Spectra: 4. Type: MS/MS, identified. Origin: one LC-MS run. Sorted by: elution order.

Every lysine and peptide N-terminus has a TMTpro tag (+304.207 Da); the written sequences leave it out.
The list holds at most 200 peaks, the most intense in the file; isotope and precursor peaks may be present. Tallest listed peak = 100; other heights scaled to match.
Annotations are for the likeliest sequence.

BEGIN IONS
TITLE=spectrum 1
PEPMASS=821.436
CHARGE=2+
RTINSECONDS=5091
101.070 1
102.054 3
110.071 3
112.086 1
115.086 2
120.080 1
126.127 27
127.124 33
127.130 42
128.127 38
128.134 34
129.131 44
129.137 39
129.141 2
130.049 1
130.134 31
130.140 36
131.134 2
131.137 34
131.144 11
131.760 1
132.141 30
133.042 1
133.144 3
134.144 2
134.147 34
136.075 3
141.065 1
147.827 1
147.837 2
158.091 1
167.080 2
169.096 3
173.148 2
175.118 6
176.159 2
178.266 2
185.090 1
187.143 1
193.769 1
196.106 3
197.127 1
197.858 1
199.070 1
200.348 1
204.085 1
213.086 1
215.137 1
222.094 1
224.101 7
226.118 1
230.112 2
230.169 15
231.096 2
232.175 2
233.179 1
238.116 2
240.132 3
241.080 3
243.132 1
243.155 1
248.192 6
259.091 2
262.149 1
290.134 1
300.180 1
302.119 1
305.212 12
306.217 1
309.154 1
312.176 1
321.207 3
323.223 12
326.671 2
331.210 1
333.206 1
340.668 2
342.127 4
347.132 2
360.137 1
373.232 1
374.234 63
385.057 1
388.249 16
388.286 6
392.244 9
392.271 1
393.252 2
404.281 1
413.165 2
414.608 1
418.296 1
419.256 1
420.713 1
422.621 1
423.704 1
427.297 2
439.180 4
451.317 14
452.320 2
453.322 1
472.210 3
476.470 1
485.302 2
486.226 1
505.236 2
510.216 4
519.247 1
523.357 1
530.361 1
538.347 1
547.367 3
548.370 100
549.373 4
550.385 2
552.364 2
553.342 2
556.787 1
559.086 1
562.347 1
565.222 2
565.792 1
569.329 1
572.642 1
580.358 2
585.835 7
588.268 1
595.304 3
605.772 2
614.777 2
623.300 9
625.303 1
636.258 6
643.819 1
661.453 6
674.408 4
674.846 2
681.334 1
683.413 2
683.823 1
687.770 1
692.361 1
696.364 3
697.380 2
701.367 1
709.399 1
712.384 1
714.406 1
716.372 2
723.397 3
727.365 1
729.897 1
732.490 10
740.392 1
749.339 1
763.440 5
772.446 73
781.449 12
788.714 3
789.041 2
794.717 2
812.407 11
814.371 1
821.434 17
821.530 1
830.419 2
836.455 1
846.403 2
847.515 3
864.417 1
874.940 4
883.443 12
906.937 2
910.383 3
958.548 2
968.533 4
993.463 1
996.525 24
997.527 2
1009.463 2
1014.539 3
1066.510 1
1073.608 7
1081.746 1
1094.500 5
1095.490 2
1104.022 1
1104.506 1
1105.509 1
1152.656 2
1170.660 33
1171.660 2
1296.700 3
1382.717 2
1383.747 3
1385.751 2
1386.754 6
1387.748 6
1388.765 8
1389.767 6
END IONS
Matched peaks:
- y2+, 548.370
- parent-H3PO4++, 772.446
- reporter, 129.131
- reporter, 127.130
- reporter, 129.137
- reporter, 128.127
- reporter, 130.140
- reporter, 134.147
- reporter, 131.137
- reporter, 128.134
- reporter, 127.124
- y8+, 1170.660
- reporter, 130.134
- reporter, 132.141
- reporter, 126.127
- b7-H3PO4+, 996.525
- parent++, 821.434
- y1+, 451.317
- b6-H3PO4+, 883.443
- tag ion, 305.212
- reporter, 131.144
- b5-H3PO4+, 812.407
- y4+, 732.490
- PPEDAI internal, 623.300
- y7+, 1073.608
- y8++, 585.835
- y3+, 661.453
- b7+, 1094.500
- PPEDA internal, 510.216
- PED internal, 342.127
- PPED internal, 439.180
- y2+ 13C, 549.373
- b5+, 910.383
- b1+, 472.210
- imm. E, 102.054
- y5+, 847.515
- reporter, 133.144
- y8-H2O+, 1152.656
- y8+ 13C, 1171.660
- b4-H3PO4+, 697.380
- y1+ 13C, 452.320
- reporter, 134.144
- PEDA internal, 413.165
- reporter, 131.134
- reporter, 129.141
- y6-H2O+, 958.548
- b7-H3PO4+ 13C, 997.527
- a7+, 1066.510
- y2-H2O+, 530.361
- tag ion 13C, 306.217
- y1+ 13C2, 453.322
Candidate sequences:
* S[Phospho]PPEDAIPK | 99%
Stretches of unproven order: P3-E4

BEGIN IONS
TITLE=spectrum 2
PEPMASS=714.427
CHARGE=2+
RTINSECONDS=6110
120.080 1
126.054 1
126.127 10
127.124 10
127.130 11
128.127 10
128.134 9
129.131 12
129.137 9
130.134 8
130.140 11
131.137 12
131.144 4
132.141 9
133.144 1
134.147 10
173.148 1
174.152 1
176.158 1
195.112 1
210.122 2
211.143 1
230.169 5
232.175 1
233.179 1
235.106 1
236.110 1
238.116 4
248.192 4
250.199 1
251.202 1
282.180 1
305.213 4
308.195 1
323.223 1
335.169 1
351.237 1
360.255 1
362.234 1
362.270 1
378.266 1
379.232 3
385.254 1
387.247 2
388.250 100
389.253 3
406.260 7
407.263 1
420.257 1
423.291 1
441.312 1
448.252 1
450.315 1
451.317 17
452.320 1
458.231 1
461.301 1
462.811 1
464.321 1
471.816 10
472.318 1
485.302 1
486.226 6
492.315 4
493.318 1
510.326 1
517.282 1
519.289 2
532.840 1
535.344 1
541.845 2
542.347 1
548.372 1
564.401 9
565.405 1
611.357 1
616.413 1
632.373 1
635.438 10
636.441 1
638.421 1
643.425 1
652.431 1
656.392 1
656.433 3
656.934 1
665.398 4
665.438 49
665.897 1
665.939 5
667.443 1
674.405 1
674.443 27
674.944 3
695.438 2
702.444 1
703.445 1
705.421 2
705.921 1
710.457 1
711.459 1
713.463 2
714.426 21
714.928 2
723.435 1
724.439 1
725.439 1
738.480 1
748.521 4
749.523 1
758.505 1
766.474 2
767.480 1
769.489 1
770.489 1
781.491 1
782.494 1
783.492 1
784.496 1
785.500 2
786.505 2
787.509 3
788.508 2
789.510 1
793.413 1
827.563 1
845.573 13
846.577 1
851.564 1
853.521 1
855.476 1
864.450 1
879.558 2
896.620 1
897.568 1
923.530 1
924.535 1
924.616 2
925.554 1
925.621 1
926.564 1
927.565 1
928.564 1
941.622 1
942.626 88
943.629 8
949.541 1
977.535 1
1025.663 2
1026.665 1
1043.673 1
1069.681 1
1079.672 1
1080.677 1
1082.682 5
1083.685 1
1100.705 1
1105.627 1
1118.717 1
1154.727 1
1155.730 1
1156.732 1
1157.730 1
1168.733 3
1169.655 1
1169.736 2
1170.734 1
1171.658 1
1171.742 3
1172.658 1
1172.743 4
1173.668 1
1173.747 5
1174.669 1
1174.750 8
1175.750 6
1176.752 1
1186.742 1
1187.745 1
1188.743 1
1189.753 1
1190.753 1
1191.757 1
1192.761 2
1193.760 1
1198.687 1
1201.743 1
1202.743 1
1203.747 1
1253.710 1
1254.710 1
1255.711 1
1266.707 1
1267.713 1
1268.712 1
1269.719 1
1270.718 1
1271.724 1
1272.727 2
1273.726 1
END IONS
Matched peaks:
- y6+, 942.626
- parent-H3PO4++, 665.438
- parent++, 714.426
- y1+, 451.317
- y5+, 845.573
- reporter, 129.131
- reporter, 131.137
- reporter, 127.130
- reporter, 130.140
- reporter, 127.124
- y6++, 471.816
- reporter, 134.147
- reporter, 128.127
- y3+, 635.438
- reporter, 126.127
- reporter, 132.141
- reporter, 128.134
- reporter, 129.137
- y2+, 564.401
- y6+ 13C, 943.629
- reporter, 130.134
- b1+, 486.226
- parent-H3PO4++ 13C, 665.939
- tag ion, 305.213
- reporter, 131.144
- y4+, 748.521
- PPLAI internal, 492.315
- PPLA internal, 379.232
- b6-H3PO4+, 879.558
- parent-H2O++, 705.421
- b5-H3PO4+, 766.474
- parent++ 13C, 714.928
- b4-H3PO4+, 695.438
- b6+, 977.535
- y5+ 13C, 846.577
- b5+, 864.450
- y1+ 13C, 452.320
- y6++ 13C, 472.318
- b2-H3PO4+, 485.302
- PPL internal, 308.195
- b4+, 793.413
- y3+ 13C, 636.441
- y5++, 423.291
- PLA internal, 282.180
- reporter, 133.144
- a1+, 458.231
- PL internal, 211.143
- y2+ 13C, 565.405
- PP internal, 195.112
- b5-H3PO4+ 13C, 767.480
- a6+, 949.541
- y4+ 13C, 749.523
- parent-H2O++ 13C, 705.921
- PPLAI internal 13C, 493.318
Candidate sequences:
* T[Phospho]PPLAIK | 99%
Stretches of unproven order: none

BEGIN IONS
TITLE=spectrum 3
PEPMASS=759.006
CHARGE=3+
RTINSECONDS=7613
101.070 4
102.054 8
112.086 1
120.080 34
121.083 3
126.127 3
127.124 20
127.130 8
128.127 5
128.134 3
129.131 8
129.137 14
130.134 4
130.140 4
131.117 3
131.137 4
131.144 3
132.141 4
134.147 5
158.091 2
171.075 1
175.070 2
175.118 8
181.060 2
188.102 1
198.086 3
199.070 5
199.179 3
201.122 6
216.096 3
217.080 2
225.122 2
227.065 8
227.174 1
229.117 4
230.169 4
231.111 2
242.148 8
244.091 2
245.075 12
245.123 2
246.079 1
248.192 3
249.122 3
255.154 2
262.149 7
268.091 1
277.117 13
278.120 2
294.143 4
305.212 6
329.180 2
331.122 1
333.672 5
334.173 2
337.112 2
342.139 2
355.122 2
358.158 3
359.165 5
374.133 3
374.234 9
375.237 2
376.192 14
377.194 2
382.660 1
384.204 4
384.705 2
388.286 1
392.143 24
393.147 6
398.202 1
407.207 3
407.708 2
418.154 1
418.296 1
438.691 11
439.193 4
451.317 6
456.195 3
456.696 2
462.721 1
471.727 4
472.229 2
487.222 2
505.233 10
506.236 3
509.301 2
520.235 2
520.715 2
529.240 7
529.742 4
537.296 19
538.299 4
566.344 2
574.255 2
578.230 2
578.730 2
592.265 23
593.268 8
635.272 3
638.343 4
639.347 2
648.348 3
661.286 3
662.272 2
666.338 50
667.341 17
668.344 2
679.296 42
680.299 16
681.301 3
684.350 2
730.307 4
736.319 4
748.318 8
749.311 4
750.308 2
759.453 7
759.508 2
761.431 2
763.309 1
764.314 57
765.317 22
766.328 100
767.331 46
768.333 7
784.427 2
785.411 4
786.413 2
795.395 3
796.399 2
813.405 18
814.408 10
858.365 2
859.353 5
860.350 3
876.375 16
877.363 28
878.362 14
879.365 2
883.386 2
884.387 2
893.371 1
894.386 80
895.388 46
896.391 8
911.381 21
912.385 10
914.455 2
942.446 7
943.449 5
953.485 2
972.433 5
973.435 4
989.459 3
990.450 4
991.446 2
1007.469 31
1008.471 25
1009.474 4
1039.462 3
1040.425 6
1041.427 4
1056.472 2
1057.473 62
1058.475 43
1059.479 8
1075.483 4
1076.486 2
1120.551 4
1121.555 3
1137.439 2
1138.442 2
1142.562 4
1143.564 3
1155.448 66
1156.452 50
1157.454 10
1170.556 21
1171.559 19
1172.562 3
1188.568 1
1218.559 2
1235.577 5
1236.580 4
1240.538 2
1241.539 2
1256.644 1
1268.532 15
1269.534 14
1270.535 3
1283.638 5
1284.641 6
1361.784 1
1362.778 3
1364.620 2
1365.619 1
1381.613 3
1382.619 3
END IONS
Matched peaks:
- y7+, 766.328
- y8+, 894.386
- b6+, 1155.448
- b6-H3PO4+, 1057.473
- b3+, 764.314
- b6+ 13C, 1156.452
- b3-H3PO4+, 666.338
- y7+ 13C, 767.331
- y8+ 13C, 895.388
- b6-H3PO4+ 13C, 1058.475
- y6+, 679.296
- imm. F, 120.080
- y9+, 1007.469
- y8-NH3+, 877.363
- y9+ 13C, 1008.471
- FED internal, 392.143
- y5+, 592.265
- b3+ 13C, 765.317
- b4+, 911.381
- b7-H3PO4+, 1170.556
- reporter, 127.124
- b2-H3PO4+, 537.296
- b7-H3PO4+ 13C, 1171.559
- b4-H3PO4+, 813.405
- b3-H3PO4+ 13C, 667.341
- y6+ 13C, 680.299
- y8-H2O+, 876.375
- b7+, 1268.532
- y3+, 376.192
- reporter, 129.137
- b7+ 13C, 1269.534
- y8-NH3+ 13C, 878.362
- EF internal, 277.117
- ED internal, 245.075
- y8-H2O++, 438.691
- b4+ 13C, 912.385
- b6+ 13C2, 1157.454
- y4+, 505.233
- b4-H3PO4+ 13C, 814.408
- y7-H2O+, 748.318
- imm. E, 102.054
- reporter, 127.130
- y8+ 13C2, 896.391
- b6-H3PO4+ 13C2, 1059.479
- LQ internal, 242.148
- reporter, 129.131
- y1+, 175.118
- y5+ 13C, 593.268
- ED-H2O internal, 227.065
- b5-H3PO4+, 942.446
- y7+ 13C2, 768.333
- y2+, 262.149
- FED internal 13C, 393.147
- DL-CO internal, 201.122
- tag ion, 305.212
- b8-H3PO4+ 13C, 1284.641
- b5+, 1040.425
- y3-NH3+, 359.165
- b8-H3PO4+, 1283.638
- reporter, 134.147
- SE-H2O internal, 199.070
- y11+, 1235.577
- b5-H3PO4+ 13C, 943.449
- reporter, 128.127
- y9+ 13C2, 1009.474
- y8-H2O++ 13C, 439.193
- reporter, 131.137
- reporter, 132.141
- y11+ 13C, 1236.580
- reporter, 130.134
- reporter, 130.140
- b2-H3PO4+ 13C, 538.299
- imm. Q, 101.070
- y9-NH3+, 990.450
- y10+, 1120.551
- DL internal, 229.117
- b5+ 13C, 1041.427
- a3+, 736.319
- QS internal, 216.096
- QS-H2O internal, 198.086
- reporter, 131.144
- b7-H3PO4+ 13C2, 1172.562
- b8+, 1381.613
- y10+ 13C, 1121.555
- b2+, 635.272
- EF-CO internal, 249.122
- imm. F 13C, 121.083
- b8+ 13C, 1382.619
- reporter, 128.134
- FED-H2O internal, 374.133
- LL-CO internal, 199.179
- y4+ 13C, 506.236
- y9-H2O+, 989.459
- y6-H2O+, 661.286
- EDL internal, 358.158
- y6+ 13C2, 681.301
- reporter, 126.127
- b7+ 13C2, 1270.535
- y8-NH3+ 13C2, 879.365
- a7+ 13C, 1241.539
- b6-H2O+, 1137.439
- y4-H2O+, 487.222
- y3+ 13C, 377.194
- b6-H2O+ 13C, 1138.442
- a4+, 883.386
- a7+, 1240.538
- y1-NH3+, 158.091
- y9-NH3+ 13C, 991.446
- SE internal, 217.080
- y11-NH3+, 1218.559
- a4+ 13C, 884.387
- y5-H2O+, 574.255
- EN internal, 244.091
- LQS internal, 329.180
- y6-NH3+, 662.272
- SS internal, 175.070
- y2-NH3+, 245.123
- y12+, 1364.620
- EF internal 13C, 278.120
- b3-H3PO4+ 13C2, 668.344
- y12+ 13C, 1365.619
- QS-CO internal, 188.102
- SEN internal, 331.122
- ED internal 13C, 246.079
- SSEN internal, 418.154
- LL internal, 227.174
- b4-H2O+, 893.371
- imm. R-NH3, 112.086
Candidate sequences:
* S[Phospho]YEFEDLLQSSSENSR | 99%
Stretches of unproven order: S1-Y2

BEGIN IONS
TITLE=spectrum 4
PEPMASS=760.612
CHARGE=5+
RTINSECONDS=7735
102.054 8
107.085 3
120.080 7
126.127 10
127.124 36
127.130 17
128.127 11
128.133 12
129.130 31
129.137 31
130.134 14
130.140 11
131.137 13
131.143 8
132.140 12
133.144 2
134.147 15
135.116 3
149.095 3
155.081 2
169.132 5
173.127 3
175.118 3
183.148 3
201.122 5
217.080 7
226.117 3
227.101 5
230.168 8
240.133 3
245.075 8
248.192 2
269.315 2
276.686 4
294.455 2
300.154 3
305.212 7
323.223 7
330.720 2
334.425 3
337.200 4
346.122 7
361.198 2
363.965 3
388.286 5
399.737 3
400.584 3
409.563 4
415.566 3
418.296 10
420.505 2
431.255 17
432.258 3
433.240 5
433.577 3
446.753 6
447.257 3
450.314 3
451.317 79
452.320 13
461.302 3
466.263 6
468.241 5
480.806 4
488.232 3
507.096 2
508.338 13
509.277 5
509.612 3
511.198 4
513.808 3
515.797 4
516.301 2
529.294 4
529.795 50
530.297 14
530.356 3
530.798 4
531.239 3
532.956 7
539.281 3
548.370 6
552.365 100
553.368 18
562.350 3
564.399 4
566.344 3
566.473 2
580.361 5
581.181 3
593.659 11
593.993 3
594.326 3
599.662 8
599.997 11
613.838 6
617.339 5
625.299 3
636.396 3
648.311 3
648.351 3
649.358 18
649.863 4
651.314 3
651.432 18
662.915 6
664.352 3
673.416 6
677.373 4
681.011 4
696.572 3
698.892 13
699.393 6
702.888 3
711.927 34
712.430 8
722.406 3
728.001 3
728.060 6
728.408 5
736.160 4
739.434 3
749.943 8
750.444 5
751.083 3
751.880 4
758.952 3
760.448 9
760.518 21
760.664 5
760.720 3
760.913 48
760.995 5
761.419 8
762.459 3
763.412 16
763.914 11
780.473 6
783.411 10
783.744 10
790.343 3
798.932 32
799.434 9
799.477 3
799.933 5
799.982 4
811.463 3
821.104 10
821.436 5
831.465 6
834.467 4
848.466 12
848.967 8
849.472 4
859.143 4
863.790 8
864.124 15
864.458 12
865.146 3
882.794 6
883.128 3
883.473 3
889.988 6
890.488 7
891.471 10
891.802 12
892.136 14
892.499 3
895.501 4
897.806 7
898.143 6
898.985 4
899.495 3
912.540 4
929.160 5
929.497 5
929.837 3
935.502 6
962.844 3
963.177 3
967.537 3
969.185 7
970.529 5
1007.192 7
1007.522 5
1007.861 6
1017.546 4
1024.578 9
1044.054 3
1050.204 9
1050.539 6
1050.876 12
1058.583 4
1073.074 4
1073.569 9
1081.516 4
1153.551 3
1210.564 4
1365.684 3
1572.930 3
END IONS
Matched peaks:
- y2+, 552.365
- y1+, 451.317
- b4++, 529.795
- reporter, 127.124
- b10++, 798.932
- reporter, 129.137
- reporter, 129.130
- y3+, 651.432
- y2+ 13C, 553.368
- b7++, 649.358
- reporter, 127.130
- b2-H3PO4+, 431.255
- b9++, 763.412
- b20+++ 13C, 864.124
- reporter, 134.147
- b4++ 13C, 530.297
- reporter, 130.134
- reporter, 131.137
- y1+ 13C, 452.320
- b8++, 698.892
- reporter, 128.133
- b25+++ 13C2, 1050.876
- b11++, 848.466
- reporter, 132.140
- b20+++ 13C2, 864.458
- reporter, 130.140
- reporter, 128.127
- b9++ 13C, 763.914
- b19+++, 821.104
- reporter, 126.127
- b18+++, 783.411
- b18+++ 13C, 783.744
- b10++ 13C, 799.434
- b25+++, 1050.204
- b20+++, 863.790
- imm. E, 102.054
- reporter, 131.143
- DE internal, 245.075
- b11++ 13C, 848.967
- b10-H3PO4++, 749.943
- b12-H2O++ 13C, 890.488
- TDE internal, 346.122
- TD internal, 217.080
- tag ion, 305.212
- b24+++, 1007.192
- b8++ 13C, 699.393
- b25+++ 13C, 1050.539
- b6++, 613.838
- b12-H2O++, 889.988
- b24+++ 13C2, 1007.861
- y4+, 780.473
- b19+++ 13C, 821.436
- b10-H3PO4++ 13C, 750.444
- PAAVE internal, 468.241
- b24+++ 13C, 1007.522
- b10++ 13C2, 799.933
- VT internal, 201.122
- y2++, 276.686
- b4-H3PO4++, 480.806
- b11-H3PO4++ 13C, 799.982
- b11++ 13C2, 849.472
- b12++, 898.985
- y5+, 895.501
- b7++ 13C, 649.863
- b4+, 1058.583
- b4++ 13C2, 530.798
- PAA internal, 240.133
- b11-H3PO4++, 799.477
- PAAVEA internal, 539.281
- PK internal, 530.356
- AVE internal, 300.154
- b12++ 13C, 899.495
- VT-CO internal, 173.127
- y4-H2O+, 762.459
- y17-NH3++, 1044.054
- b2-H3PO4+ 13C, 432.258
- reporter, 133.144
Candidate sequences:
* GS[Phospho]PKPAAVEAVTAAGSQHIQTLTDEVTK | 98%
Stretches of unproven order: G1-K4, P5-A6, A13-H18, T21-T23

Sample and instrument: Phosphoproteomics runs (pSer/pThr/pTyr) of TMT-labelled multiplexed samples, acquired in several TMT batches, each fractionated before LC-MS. The sample: fraction: 5. The proteins underwent trypsin digestion. Fragment ions were generated by HCD.